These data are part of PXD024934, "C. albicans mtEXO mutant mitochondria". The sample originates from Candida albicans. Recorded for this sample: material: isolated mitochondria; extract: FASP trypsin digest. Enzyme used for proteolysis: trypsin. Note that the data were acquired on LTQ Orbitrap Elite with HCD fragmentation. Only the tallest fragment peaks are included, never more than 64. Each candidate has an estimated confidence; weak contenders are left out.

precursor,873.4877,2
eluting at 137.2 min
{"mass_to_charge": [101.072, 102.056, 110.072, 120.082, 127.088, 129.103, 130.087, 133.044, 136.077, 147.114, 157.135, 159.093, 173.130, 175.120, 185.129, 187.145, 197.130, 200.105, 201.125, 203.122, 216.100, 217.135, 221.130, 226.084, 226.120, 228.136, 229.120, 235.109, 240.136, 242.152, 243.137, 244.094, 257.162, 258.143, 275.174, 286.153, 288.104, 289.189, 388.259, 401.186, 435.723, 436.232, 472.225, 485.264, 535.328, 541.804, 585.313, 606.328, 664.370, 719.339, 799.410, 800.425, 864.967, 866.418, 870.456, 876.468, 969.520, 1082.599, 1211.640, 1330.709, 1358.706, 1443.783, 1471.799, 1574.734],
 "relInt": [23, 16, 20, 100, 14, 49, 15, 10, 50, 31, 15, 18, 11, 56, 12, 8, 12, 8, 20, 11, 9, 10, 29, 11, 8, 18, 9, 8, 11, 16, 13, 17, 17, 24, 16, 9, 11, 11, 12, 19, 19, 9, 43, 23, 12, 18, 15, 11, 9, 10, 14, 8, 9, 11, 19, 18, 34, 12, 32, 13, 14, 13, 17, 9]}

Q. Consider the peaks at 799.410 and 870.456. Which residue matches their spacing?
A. With a residue mass of 71.037, alanine (A) matches the gap of 71.046.

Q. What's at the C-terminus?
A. K, that is, lysine.

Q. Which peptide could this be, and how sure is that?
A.
1) RGSQAAVEAVIEFLQK [99%]

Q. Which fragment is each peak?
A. 101.072 imm. Q | 102.056 imm. E | 120.082 imm. F | 129.103 y1-18 | 130.087 y1-17 | 147.114 y1 | 242.152 AAV internal | 257.162 y2-18 | 258.143 y2-17 | 275.174 y2 | 388.259 y3 | 435.723 b9(2+) | 485.264 b10(2+) | 535.328 y4 | 541.804 b11(2+) | 606.328 b12(2+) | 664.370 y5 | 799.410 b8 | 800.425 b15(2+) | 864.967 parent-17(2+) | 870.456 b9 | 969.520 b10 | 1082.599 b11 | 1211.640 b12 | 1358.706 b13 | 1471.799 b14

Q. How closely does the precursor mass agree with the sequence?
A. Calculated m/z 873.4809 implies an error of +7.8 ppm.

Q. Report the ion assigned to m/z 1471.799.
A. The identity of the m/z 1471.799 peak is b14: the first 14 residues (RGSQAAVEAVIEFL), charge 1+.

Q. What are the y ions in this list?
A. y1, y2, y3, y4 and y5.